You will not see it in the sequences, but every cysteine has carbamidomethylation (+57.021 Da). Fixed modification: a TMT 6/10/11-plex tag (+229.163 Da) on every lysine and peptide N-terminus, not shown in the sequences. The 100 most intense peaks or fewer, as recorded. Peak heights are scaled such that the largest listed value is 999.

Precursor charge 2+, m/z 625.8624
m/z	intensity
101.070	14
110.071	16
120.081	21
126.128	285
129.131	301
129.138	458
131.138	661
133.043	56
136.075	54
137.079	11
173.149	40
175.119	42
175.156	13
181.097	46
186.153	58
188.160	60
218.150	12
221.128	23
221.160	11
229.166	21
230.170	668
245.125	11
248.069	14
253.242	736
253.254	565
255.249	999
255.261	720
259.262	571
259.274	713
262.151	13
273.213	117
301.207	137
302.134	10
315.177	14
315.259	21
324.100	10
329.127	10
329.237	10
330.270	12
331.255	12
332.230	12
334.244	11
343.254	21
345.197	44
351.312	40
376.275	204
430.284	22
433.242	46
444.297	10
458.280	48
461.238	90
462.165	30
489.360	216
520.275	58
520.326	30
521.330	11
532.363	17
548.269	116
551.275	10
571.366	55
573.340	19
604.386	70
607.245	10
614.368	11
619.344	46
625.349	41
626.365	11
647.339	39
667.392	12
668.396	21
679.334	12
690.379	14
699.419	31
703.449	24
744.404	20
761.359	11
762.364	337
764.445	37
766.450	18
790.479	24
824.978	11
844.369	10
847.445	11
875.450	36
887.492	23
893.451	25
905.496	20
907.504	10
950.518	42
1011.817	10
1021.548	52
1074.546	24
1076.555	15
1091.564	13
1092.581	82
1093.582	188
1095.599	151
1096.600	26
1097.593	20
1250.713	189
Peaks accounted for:
mz,ion
376.275,y1+ +K
489.360,y2+ +I
604.386,y3+ +D
703.449,y4+ +V
790.479,y5+ +S
950.518,y6+ +C
301.207,b1+ +A
461.238,b2+ +C
548.269,b3+ +S
647.339,b4+ +V
762.364,b5+ +D
875.450,b6+ +I
273.213,a1+
433.242,a2+
520.275,a3+
619.344,a4+
1250.713,p+
133.043,imm(C(cam))
230.170,whole tag
126.128,tag reporter
129.131,tag reporter
129.138,tag reporter
131.138,tag reporter
Peptide candidates:
1. ACSVDIK [firm, 98%]
Elemental formula: C48[13C]8H97N11[15N]2O16S | Precursor mass error: -0.3 ppm | Explained intensity: 40% | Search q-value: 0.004 | Organism: Mytilus galloprovincialis | Measured neutral mass: 1249.710 Da | Residues the ladder does not order: none

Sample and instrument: Material from Mytilus galloprovincialis was analysed. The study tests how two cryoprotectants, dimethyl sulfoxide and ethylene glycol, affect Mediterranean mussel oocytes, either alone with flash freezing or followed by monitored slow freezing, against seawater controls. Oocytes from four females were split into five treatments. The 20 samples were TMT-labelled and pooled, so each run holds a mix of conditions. Conditions of this sample: material: oocytes; multiplexed conditions: seawater control, DMSO 1.5 M, ethylene glycol 1.5 M, each cryoprotectant with flash freezing or monitored slow freezing; fraction: 4. The proteins had been digested by trypsin. These spectra were measured on LTQ Orbitrap Elite.